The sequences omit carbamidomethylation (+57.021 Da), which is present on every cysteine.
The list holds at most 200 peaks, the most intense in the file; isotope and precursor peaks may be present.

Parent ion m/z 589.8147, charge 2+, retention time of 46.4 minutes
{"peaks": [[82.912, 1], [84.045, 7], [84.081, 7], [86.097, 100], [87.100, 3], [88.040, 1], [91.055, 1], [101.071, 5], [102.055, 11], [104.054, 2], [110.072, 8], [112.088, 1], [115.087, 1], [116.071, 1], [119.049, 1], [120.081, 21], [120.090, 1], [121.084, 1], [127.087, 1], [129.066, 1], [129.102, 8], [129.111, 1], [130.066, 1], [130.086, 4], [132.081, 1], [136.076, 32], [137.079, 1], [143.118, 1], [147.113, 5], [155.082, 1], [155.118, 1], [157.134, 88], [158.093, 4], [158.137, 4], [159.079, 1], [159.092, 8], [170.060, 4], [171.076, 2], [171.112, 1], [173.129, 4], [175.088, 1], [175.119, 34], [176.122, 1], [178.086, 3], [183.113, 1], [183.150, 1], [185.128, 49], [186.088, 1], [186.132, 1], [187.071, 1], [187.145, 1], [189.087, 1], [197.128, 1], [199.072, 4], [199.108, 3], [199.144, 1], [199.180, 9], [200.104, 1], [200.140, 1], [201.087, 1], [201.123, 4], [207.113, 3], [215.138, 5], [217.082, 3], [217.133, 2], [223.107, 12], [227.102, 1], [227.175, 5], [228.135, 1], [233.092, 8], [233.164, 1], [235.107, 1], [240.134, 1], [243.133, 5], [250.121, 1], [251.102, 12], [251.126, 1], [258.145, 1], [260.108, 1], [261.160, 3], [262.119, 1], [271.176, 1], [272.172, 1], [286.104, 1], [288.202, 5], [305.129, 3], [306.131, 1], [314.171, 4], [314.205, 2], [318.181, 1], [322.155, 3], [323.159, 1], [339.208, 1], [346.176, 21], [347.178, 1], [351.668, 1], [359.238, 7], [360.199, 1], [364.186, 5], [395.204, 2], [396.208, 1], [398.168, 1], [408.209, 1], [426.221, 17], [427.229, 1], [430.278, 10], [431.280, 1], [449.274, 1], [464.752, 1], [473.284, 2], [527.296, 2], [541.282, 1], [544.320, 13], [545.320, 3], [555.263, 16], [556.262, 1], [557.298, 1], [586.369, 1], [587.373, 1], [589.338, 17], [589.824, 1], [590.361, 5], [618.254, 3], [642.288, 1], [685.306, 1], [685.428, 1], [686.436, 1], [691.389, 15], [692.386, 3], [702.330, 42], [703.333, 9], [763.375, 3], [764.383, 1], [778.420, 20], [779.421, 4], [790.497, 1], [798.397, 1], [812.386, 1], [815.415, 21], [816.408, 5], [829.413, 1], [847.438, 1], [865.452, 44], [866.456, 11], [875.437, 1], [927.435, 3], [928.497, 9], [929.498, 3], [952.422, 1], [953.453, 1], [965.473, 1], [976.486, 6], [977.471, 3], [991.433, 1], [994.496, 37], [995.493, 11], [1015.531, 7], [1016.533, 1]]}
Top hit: ALESSFNAAIR - confident, 99%
Theoretical neutral mass: 1177.6091 Da; Error: +4.8 ppm; Matched intensity: 56%; Bonds covered: 9 of 10; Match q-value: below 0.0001; Organism: Myxococcus xanthus
Annotated peaks: 175.119 y1 +R, 288.202 y2 +I, 359.238 y3 +A, 430.278 y4 +A, 544.320 y5 +N, 691.389 y6 +F, 778.420 y7 +S, 865.452 y8 +S, 994.496 y9 +E, 185.128 b2 +AL, 314.171 b3 +E, 158.093 y1-NH3, 271.176 y2-NH3, 527.296 y5-NH3, 847.438 y8-H2O, 976.486 y9-H2O, 977.471 y9-NH3, 157.134 a2, 186.088 internal NA, 189.087 internal ES-CO, 199.072 internal ES-H2O, 207.113 internal SF-CO, 215.138 internal LE-CO, 217.082 internal ES, 235.107 internal SF, 243.133 internal LE, 262.119 internal FN, 84.045 imm(E-H2O), 86.097 imm(L/I), 102.055 imm(E), 112.088 imm(R-NH3), 120.081 imm(F), 87.100 imm(L/I) isotope, 121.084 imm(F) isotope, 158.137 a2 isotope, 176.122 y1 isotope, 186.132 b2 isotope, 431.280 y4 isotope, 545.320 y5 isotope, 779.421 y7 isotope, 866.456 y8 isotope, 995.493 y9 isotope
Probably mixed in: YSLLFEGGHR/2 at m/z 589.80, with 251.102 b2, 364.186 b3, 426.221 y4, 555.263 y5, 702.330 y6, 815.415 y7, 928.497 y8, 1015.531 y9

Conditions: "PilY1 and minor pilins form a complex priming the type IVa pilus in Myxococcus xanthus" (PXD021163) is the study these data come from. Sampled organism(s): Myxococcus xanthus DK 1622. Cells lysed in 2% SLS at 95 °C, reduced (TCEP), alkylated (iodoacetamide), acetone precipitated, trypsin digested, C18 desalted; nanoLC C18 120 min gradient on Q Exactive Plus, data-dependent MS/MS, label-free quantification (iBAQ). Sample details: strain: DK1622 derivative. The protease used was trypsin.